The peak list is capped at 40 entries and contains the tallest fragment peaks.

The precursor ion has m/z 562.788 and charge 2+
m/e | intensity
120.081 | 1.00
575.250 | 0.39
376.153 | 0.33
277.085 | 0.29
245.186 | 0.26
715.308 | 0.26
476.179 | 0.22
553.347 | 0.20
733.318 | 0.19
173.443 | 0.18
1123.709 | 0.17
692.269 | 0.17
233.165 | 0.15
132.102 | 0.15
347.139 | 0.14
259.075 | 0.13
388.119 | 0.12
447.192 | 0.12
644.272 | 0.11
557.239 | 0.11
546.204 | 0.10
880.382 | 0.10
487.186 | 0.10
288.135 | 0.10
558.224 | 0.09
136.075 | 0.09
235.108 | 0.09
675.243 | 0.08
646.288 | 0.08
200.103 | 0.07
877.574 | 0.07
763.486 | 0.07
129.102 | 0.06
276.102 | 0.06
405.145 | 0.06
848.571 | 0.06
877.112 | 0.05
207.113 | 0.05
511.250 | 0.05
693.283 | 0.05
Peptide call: AQM(ox)EVASFLL (confidence 99%)
Mods: oxidation on M3 | Organism: Homo sapiens
Peak labels: 120.081 is imm F, 132.102 is y1+, 200.103 is b2+, 207.113 is int SF-CO, 235.108 is int SF, 245.186 is y2+, 259.075 is int M(ox)E-H2O, 276.102 is int QM(ox), 277.085 is int M(ox)E, 347.139 is b3+, 376.153 is int M(ox)EV, 405.145 is int QM(ox)E, 447.192 is int M(ox)EVA, 476.179 is b4+, 511.250 is b5-CH4SO+, 557.239 is b5-H2O+, 558.224 is b5-NH3+, 575.250 is b5+, 646.288 is b6+, 715.308 is b7-H2O+, 733.318 is b7+, 880.382 is b8+

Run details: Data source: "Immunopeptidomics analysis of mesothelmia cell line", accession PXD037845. The analysed material came from Homo sapiens. Enzyme: none (no digestion step). The instrument in this experiment was Orbitrap Fusion.